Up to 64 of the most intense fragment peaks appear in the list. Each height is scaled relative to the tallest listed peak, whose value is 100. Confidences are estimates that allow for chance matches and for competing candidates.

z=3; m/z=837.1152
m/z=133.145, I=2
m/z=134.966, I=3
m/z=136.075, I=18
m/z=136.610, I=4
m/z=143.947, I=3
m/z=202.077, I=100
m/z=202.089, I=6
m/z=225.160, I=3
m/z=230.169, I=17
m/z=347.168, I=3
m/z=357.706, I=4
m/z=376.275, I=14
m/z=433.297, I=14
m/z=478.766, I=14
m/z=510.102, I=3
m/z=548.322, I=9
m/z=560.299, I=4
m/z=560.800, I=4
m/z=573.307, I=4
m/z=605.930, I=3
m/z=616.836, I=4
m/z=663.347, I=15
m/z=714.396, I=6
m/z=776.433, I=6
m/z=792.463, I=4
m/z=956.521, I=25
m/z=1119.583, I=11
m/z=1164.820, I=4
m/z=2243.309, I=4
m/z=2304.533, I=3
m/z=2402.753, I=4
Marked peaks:
- y1, 376.275
- y2, 433.297
- y3, 548.322
- y4, 663.347
- y5, 776.433
- b4, 714.396
- b6, 956.521
- b7, 1119.583
- imm Y, 136.075
- cleaved tag, 230.169
Top hit: (tmt)-IEQNLEYLATVETIDN(deam)GK(tmt)
Estimated probability: 0.45
Other possibilities: (tmt)-IEQNLEYIATVETIDN(deam)GK(tmt), probability 0.45
These differ only by I and L, which have the same mass.

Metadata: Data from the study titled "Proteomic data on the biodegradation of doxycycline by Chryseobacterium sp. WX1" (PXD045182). This sample is of Chryseobacterium sp. P567 origin. Cells lysed in 8 M urea/1% SDS with sonication, BCA quantified, reduced, alkylated, digested; peptides TMT-labelled, pooled, fractionated by high-pH C18 UPLC; fractions analysed on Orbitrap Exploris 480. Conditions of this sample: strain: WX1; material: cells; time: 24 h; medium: doxycycline degradation medium. Digestion enzyme: trypsin. Recorded with HCD fragmentation (instrument: Orbitrap Exploris 480).